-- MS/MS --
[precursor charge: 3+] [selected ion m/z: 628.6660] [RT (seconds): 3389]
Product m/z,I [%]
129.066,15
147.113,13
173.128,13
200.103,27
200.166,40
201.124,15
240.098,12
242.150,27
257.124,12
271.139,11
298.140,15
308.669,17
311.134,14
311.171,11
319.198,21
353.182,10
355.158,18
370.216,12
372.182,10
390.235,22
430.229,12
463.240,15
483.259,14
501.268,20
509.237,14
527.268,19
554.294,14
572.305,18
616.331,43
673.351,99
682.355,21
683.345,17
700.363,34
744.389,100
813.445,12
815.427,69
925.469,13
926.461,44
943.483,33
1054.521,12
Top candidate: LSQTAAQLQQAAGPEATAK
Certainty: near certain
Runners-up: none
PTMs: none
Monoisotopic mass: 1882.9749 Da
Matched intensity: 85%
Backbone bonds with an ion: 14 of 18
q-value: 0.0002
Residues the ladder does not order: L1-S2, Q3-T4, P14-E15, T17-A18
Peak labels: 147.113 (y1), 319.198 (y3), 390.235 (y4), 616.331 (y6), 308.669 (y6^2), 673.351 (y7), 744.389 (y8), 815.427 (y9), 943.483 (y10), 201.124 (b2), 430.229 (b4), 501.268 (b5), 572.305 (b6), 700.363 (b7), 813.445 (b8), 925.469 (y10-18), 926.461 (y10-17), 463.240 (y10-18^2), 1054.521 (y11-17), 527.268 (y11-18^2), 311.171 (b3-18), 483.259 (b5-18), 554.294 (b6-18), 682.355 (b7-18), 173.128 (a2), 129.066 (int(AG)), 200.103 (int(AQ)), 242.150 (int(QL)), 257.124 (int(QQ)), 271.139 (int(AAQ)), 298.140 (int(PEA))

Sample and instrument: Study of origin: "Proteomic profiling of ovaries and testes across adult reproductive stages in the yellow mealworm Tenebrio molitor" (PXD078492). Sample: Tenebrio molitor. Gonad proteins digested to peptides; EASY-nLC 1200 with C18 trap and 15 cm analytical column, 120-min gradient, Q Exactive HF, data-dependent acquisition. The sample: material: ovary; time: 1 days post-eclosion. The proteins underwent trypsin digestion. Run on Q Exactive HF, fragmented with HCD.